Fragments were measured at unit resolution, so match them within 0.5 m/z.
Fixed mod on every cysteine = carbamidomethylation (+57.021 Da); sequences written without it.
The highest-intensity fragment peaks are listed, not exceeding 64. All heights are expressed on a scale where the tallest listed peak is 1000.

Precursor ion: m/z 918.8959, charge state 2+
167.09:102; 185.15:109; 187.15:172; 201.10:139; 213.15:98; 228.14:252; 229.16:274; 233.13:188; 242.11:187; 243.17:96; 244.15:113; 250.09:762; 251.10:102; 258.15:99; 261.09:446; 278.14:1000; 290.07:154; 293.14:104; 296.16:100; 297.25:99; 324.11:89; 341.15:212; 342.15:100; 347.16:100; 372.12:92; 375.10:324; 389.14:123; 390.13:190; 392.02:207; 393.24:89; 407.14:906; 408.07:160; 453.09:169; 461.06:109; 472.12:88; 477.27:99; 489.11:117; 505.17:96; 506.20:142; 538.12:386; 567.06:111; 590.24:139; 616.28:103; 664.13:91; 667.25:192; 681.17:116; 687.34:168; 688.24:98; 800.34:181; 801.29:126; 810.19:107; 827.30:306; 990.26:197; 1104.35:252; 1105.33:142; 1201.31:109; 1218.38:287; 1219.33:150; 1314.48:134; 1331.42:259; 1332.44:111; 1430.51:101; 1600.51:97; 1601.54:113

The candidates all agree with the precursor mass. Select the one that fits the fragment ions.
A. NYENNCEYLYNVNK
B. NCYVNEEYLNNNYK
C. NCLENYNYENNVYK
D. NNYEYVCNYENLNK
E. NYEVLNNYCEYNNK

E (NYEVLNNYCEYNNK). Matches (b and y ions) = 4 for A, 1 for B, 1 for C, 3 for D and 13 for E.

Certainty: 0.99
Assigned peaks: 250.09 -> a2 | 261.09 -> y2 | 278.14 -> b2 | 375.10 -> y3 | 389.14 -> b3-H2O | 390.13 -> b3-NH3 | 407.14 -> b3 | 408.07 -> b3 isotope | 489.11 -> b4-NH3 | 506.20 -> b4 | 538.12 -> y4 | 667.25 -> y5 | 810.19 -> y6-NH3 | 827.30 -> y6 | 990.26 -> y7 | 1104.35 -> y8 | 1105.33 -> y8 isotope | 1218.38 -> y9 | 1219.33 -> y9 isotope | 1314.48 -> y10-NH3 | 1331.42 -> y10 | 1332.44 -> y10 isotope | 1430.51 -> y11